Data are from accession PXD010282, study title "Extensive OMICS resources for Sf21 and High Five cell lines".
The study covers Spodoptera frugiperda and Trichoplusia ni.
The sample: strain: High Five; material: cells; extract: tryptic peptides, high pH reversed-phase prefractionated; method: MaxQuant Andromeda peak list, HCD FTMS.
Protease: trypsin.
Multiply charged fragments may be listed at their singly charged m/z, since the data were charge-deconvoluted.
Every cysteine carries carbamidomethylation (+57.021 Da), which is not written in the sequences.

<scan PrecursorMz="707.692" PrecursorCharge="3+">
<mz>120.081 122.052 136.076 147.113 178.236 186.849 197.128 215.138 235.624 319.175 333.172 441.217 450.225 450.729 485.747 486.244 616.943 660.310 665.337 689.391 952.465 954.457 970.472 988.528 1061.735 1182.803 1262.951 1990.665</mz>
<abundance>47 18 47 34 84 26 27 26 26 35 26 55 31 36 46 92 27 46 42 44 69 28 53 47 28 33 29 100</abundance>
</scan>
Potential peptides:
1) ELREHFSAYGEIESINVK (0.90)
Calculated mass: 2120.0538 Da | Source protein: RNA-binding protein squid isoform X1 (LOC113493348, A0A7E5VFM7) | Position in protein: 57-74 | Order not shown by the fragments: E1-H5, F6-S7, G10-E11, E13-V17
Matched peaks: 120.081 [Imm-F]; 136.076 [Imm-Y]; 147.113 [y1+]; 215.138 [a2+]; 333.172 [b5++]; 441.217 [b7-H2O++]; 450.225 [b7++]; 485.747 [b8++]; 660.310 [b11++]; 665.337 [b5+]; 689.391 [y6+]; 952.465 [b8-H2O+]; 970.472 [b8+]; 988.528 [y9+]